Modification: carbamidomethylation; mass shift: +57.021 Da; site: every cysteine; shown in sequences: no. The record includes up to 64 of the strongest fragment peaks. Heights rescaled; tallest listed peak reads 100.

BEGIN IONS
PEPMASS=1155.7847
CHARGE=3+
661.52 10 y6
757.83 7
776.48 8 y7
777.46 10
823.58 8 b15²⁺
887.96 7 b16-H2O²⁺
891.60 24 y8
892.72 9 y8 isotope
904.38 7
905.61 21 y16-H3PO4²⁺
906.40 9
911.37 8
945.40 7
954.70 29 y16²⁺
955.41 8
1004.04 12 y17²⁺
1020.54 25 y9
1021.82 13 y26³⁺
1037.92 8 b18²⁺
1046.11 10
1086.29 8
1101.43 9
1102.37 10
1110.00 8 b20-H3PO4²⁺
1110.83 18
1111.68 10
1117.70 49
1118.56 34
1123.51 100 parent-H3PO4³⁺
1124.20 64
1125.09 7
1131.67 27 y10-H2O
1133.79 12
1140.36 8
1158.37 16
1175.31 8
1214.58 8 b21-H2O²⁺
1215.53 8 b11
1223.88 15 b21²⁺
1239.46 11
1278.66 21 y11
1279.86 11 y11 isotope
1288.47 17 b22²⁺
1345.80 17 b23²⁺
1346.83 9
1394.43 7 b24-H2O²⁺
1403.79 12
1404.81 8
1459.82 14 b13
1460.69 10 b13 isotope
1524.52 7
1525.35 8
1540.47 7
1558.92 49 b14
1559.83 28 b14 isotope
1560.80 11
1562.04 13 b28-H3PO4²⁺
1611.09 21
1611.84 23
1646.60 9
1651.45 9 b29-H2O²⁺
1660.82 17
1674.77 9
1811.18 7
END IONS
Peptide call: STTNHPFGEDEEDVSFS[Phospho]DLEEEDDNEGDVK, 50% or STTNHPFGEDEEDVS[Phospho]FSDLEEEDDNEGDVK, 45%
These differ only in where the modification sits.

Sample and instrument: Organism: Arabidopsis thaliana. The experiment used LTQ Orbitrap as its mass spectrometer. Low-resolution MS/MS; allow 0.5 m/z on fragment masses.